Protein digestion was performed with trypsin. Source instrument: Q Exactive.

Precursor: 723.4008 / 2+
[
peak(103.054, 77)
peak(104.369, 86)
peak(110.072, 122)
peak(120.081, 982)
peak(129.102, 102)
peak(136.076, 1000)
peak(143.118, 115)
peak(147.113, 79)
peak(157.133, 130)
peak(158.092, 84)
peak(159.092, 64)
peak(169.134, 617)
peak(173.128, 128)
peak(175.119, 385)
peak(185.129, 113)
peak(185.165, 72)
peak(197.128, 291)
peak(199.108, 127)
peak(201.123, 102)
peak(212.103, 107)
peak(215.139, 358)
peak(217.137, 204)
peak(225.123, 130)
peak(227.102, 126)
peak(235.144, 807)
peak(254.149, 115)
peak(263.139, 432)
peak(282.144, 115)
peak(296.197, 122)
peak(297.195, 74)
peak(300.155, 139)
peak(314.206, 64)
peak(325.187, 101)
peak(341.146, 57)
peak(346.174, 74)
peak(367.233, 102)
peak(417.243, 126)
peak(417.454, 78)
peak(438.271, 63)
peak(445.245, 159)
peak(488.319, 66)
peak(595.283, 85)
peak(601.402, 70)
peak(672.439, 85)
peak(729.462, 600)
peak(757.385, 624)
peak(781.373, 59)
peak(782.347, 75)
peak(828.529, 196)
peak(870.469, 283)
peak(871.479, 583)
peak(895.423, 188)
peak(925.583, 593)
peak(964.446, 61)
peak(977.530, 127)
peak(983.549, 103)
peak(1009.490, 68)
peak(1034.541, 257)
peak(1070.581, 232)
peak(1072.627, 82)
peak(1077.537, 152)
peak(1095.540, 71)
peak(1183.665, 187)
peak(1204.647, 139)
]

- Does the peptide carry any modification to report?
  The answer is no.

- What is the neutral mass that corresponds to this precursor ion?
  Applying (m/z − 1.00728) × 2 yields 1444.787 Da.

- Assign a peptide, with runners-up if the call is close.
  YVLSILPQDLER [confident]

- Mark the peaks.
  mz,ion
136.076,Imm-Y
158.092,y1-NH3
175.119,y1
235.144,a2
263.139,b2
296.197,int. LSI-H2O
314.206,int. LSI
341.146,int. PQD
417.243,y3
445.245,b4-H2O
757.385,y6
870.469,y7
983.549,y8
1070.581,y9
1183.665,y10